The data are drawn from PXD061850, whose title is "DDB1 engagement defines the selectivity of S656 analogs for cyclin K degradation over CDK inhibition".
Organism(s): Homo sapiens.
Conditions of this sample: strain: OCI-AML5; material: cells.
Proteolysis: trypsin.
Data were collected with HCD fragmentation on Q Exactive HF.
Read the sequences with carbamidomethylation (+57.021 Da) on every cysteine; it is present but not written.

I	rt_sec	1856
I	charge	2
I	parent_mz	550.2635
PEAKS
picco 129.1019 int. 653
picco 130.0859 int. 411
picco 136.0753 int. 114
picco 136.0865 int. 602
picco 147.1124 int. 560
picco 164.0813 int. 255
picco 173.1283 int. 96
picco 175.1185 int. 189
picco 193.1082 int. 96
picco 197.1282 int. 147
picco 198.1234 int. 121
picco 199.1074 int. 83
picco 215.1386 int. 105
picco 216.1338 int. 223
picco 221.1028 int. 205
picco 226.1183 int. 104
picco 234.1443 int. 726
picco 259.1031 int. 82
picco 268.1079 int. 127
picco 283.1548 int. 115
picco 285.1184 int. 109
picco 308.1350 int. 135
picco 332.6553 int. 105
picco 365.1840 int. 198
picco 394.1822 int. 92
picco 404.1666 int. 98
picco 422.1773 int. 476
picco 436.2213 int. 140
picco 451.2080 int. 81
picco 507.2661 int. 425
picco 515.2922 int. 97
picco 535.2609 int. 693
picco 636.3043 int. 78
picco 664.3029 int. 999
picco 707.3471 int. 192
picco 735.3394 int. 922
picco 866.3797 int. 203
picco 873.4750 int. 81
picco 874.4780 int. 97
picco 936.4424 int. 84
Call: (+26)-HGSNIEAMSK (high)
Modifications: an acetaldehyde adduct on the N-terminus; Calculated mass: 1098.5128 Da; Bond coverage: 9 of 9; Source protein: Acetyl-CoA acetyltransferase, cytosolic (ACAT2, Q9BWD1); Protein positions: 224-233; Organism: Homo sapiens; Precursor neutral mass: 1098.512 Da; Residues the ladder does not order: none
Assigned peaks:
147.1124 y1
234.1443 y2
365.1840 y3
436.2213 y4
936.4424 y9
164.0813 b1
221.1028 b2
308.1350 b3
422.1773 b4
535.2609 b5
664.3029 b6
332.6553 b6^2
735.3394 b7
866.3797 b8
129.1019 y1-18
130.0859 y1-17
216.1338 y2-18
404.1666 b4-18
136.0865 a1
193.1082 a2
394.1822 a4
507.2661 a5
636.3043 a6
707.3471 a7
259.1031 int. GSN